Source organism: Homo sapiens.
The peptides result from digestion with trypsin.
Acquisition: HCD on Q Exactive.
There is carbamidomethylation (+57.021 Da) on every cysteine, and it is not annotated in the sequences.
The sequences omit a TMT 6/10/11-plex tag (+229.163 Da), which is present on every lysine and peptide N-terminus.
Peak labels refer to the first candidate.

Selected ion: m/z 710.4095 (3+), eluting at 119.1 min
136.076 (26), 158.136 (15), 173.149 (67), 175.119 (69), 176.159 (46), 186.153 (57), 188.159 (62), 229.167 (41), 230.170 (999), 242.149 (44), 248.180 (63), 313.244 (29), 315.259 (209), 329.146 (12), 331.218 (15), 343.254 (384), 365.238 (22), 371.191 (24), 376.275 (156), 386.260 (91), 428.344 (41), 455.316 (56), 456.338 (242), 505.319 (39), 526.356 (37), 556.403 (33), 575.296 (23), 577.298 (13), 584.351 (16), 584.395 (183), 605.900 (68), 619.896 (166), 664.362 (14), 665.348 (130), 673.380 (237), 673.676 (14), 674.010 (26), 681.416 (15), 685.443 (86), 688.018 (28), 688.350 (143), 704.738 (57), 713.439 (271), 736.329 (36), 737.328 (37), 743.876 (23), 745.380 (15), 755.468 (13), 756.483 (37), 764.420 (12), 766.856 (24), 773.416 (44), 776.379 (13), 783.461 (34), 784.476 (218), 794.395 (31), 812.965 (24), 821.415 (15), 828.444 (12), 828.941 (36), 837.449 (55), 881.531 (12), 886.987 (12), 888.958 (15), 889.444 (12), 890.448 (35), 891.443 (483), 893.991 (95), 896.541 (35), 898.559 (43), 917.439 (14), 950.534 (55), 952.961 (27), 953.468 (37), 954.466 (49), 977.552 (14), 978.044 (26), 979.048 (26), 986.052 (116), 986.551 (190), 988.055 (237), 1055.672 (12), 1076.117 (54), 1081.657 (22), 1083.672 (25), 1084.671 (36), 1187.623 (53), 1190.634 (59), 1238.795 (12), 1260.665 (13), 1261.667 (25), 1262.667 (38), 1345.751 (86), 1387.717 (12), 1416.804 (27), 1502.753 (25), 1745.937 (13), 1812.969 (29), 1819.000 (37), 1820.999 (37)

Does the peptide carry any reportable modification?
No, none.

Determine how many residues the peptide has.
Peptide length = 12 residues.

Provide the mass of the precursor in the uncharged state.
2128.207 Da; that is (m/z − 1.00728) times 3.

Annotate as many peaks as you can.
| m/z | ion |
|---|---|
| 230.170 | tag ion |
| 242.149 | internal IQ |
| 315.259 | a1 |
| 329.146 | internal QEA |
| 343.254 | b1 |
| 371.191 | internal IQE |
| 376.275 | y1 |
| 428.344 | a2 |
| 455.316 | internal PK |
| 456.338 | b2 |
| 505.319 | y2 |
| 526.356 | internal APK |
| 556.403 | a3 |
| 584.395 | b3 |
| 619.896 | b7^2+ |
| 665.348 | y3 |
| 673.380 | y7^2+ |
| 681.416 | internal PKPE |
| 685.443 | a4 |
| 704.738 | p-NH3^3+ |
| 713.439 | b4 |
| 756.483 | a5 |
| 764.420 | y9-H2O^2+ |
| 773.416 | y9^2+ |
| 776.379 | y4-H2O |
| 784.476 | b5 |
| 794.395 | y4 |
| 812.965 | b10^2+ |
| 828.444 | y10-H2O^2+ |
| 828.941 | y10-NH3^2+ |
| 837.449 | y10^2+ |
| 881.531 | b6 |
| 891.443 | y5 |
| 893.991 | y11^2+ |
| 1238.795 | b7 |
| 1345.751 | y7 |

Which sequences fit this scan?
LIQEAPKPECEK
Estimated probability: 99%
Alternatives: none close

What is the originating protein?
C4b-binding protein beta chain (C4BPB, P20851), residues 193 to 204.

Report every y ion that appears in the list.
y1, y2, y3, y4, y5, y7, y9, y10 and y11.

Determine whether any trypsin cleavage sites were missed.
None present.